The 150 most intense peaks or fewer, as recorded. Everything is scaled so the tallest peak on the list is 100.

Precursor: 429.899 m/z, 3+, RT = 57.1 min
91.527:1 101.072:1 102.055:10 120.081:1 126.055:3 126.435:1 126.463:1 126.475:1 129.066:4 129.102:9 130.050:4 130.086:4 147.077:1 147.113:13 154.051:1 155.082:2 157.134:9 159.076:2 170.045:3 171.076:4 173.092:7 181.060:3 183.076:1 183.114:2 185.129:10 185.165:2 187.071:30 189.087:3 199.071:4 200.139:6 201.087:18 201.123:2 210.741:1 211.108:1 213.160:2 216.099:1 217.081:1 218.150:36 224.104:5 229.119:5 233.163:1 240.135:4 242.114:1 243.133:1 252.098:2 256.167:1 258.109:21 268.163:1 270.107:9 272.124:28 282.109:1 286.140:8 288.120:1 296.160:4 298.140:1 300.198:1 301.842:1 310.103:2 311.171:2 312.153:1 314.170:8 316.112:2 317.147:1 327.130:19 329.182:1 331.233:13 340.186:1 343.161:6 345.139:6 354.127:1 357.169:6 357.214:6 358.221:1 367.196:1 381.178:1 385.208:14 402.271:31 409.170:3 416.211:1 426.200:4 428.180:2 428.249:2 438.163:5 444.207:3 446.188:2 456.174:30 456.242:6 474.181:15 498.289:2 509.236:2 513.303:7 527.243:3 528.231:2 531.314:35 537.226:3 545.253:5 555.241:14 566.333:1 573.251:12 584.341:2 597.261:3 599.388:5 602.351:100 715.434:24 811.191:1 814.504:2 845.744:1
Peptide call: ESAGEVLAEAIAK
Certainty: 99%
PTMs: none
Molecular formula: C55H94N14O21
Explained intensity: 82%
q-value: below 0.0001
Neutral mass: 1286.675 Da
Peaks accounted for:
int(AG-28): 101.072
a1: 102.055
int(AG): 129.066
y1-18: 129.102
y1-17: 130.086
y1: 147.113
int(LA-28): 157.134
int(SA): 159.076
int(AE-28): 173.092
int(AE-18): 183.076
int(LA): 185.129
int(VL-28): 185.165
int(GE): 187.071
a2: 189.087
b2-18: 199.071
y2-18: 200.139
int(AE): 201.087
y2-17: 201.123
int(EV-18): 211.108
int(VL): 213.160
int(SAG): 216.099
b2: 217.081
y2: 218.150
int(EV): 229.119
int(AIA): 256.167
int(AGE): 258.109
b3-18: 270.107
int(AEA): 272.124
int(GEV): 286.140
b3: 288.120
int(LAE-18): 296.160
int(LAE): 314.170
a4: 317.147
b4-18: 327.130
y3: 331.233
b4: 345.139
int(LAEA): 385.208
y4: 402.271
a5: 446.188
b5-18: 456.174
b5: 474.181
y5-18: 513.303
y5: 531.314
a6: 545.253
b6-18: 555.241
b6: 573.251
y6-18: 584.341
y6: 602.351
y7: 715.434
y8: 814.504

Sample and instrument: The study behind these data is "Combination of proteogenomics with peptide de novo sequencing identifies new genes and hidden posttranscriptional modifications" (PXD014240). Sample species: Sordaria macrospora. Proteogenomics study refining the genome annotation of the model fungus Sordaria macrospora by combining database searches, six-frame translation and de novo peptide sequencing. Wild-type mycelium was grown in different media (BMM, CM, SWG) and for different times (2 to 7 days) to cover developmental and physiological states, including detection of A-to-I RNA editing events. Sample details: strain: R19027 (wild type); genotype: wild type; genome: PRJNA391581; material: mycelium; time: 7 days; medium: BMM liquid medium; method: trypsin digestion, pH 8. The protease here was trypsin.